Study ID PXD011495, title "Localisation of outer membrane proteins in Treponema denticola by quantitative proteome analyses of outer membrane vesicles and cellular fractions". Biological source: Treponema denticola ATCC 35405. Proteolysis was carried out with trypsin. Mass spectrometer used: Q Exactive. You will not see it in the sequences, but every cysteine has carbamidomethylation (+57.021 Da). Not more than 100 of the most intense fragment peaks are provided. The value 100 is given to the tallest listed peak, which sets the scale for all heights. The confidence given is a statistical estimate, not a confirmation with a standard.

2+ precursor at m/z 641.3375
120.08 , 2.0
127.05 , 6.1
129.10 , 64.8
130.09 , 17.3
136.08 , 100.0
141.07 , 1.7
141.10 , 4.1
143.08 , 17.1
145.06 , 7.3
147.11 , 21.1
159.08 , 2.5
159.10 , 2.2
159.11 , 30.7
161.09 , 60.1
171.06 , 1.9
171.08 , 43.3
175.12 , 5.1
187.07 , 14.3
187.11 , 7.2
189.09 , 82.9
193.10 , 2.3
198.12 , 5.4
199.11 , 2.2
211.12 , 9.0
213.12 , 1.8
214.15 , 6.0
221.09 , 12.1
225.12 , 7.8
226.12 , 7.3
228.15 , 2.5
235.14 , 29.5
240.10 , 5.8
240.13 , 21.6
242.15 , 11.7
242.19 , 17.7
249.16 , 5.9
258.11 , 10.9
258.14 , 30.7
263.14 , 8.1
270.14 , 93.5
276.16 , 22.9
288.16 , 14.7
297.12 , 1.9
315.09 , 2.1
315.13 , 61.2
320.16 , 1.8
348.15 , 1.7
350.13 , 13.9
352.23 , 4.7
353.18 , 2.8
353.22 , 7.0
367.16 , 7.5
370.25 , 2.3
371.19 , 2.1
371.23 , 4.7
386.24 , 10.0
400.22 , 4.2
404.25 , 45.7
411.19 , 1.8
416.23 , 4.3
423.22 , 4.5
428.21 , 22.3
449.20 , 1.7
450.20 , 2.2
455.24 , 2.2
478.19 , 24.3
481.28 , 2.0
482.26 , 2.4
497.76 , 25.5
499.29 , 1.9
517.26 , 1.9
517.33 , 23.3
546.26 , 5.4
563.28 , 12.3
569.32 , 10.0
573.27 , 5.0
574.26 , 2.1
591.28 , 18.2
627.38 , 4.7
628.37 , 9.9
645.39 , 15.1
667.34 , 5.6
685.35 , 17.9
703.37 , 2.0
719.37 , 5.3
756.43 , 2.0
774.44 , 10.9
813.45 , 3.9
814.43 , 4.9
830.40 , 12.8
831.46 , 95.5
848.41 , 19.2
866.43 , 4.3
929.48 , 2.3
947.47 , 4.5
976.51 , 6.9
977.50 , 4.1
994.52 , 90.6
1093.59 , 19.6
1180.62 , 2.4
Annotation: y1 +K (147.11) | y2 +E (276.16) | y3 +K (404.25) | y4 +L (517.33) | y5 +Q (645.39) | y6 +E (774.44) | y7 +G (831.46) | y7^2 (416.23) | y8 +Y (994.52) | y8^2 (497.76) | y9 +V (1093.59) | y10 +S (1180.62) | b2 +TS (189.09) | b3 +V (288.16) | y1-H2O (129.10) | y1-NH3 (130.09) | y2-H2O (258.14) | y3-H2O (386.24) | y5-H2O (627.38) | y5-NH3 (628.37) | y6-H2O (756.43) | y7-H2O (813.45) | y7-NH3 (814.43) | y8-H2O (976.51) | y8-NH3 (977.50) | b2-H2O (171.08) | b3-H2O (270.14) | a2 (161.09) | int GE-CO (159.08) | int SV-CO (159.11) | int GE (187.07) | int SV (187.11) | int YG-CO (193.10) | int QL-CO (214.15) | int YG (221.09) | int VY-CO (235.14) | int EQ-H2O (240.10) | int QL (242.15) | int LK (242.19) | int EQ (258.11) | int VY (263.14) | int GEQ-H2O (297.12) | int GEQ (315.13) | int VYG (320.16) | int YGE (350.13) | int LKE-H2O (353.22) | int QLK (370.25) | int LKE (371.23) | int GEQL (428.21) | int VYGE (449.20) | int YGEQ (478.19) | int EQLK (499.29) | imm. Y (136.08)
Assignment: TSVYGEQLKEK - 99%
PTMs: none
Error: -0.6 ppm
Backbone bonds with an ion: 10 of 10
From protein: Small ribosomal subunit protein uS4 (rpsD, Q73LC2)
Protein positions: 47-57
Protein's organism: Treponema denticola
Order not fixed by the main ion series: none